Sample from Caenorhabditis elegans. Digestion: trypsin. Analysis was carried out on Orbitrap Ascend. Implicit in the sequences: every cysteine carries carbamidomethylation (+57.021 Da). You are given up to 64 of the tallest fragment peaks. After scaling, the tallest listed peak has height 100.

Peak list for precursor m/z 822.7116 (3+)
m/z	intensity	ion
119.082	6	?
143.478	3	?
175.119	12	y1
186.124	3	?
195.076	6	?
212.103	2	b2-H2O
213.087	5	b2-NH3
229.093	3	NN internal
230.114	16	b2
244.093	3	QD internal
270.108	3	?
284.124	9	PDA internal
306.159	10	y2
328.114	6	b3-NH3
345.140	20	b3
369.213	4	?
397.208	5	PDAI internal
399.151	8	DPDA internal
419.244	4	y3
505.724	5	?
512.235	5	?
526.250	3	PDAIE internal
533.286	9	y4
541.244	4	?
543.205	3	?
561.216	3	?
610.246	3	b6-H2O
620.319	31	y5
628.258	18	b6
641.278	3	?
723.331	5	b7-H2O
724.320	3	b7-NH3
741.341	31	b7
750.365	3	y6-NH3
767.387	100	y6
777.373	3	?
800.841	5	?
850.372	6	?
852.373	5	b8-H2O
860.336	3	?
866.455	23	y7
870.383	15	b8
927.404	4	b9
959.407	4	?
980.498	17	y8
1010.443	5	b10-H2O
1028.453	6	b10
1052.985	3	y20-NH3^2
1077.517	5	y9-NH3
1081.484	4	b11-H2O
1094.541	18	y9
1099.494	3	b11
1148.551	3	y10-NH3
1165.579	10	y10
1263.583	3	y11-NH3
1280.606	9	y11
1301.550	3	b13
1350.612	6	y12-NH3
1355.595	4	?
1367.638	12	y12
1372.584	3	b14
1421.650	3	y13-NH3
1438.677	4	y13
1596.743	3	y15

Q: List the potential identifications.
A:
1. TQDPDAIEGTASDANNVFSNLMR 99%

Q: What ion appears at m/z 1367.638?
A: It is y12 at m/z 1367.638: the last 12 residues (SDANNVFSNLMR), charge 1+.

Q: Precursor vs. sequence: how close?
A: Calc. m/z 822.7116, error 0.0 ppm.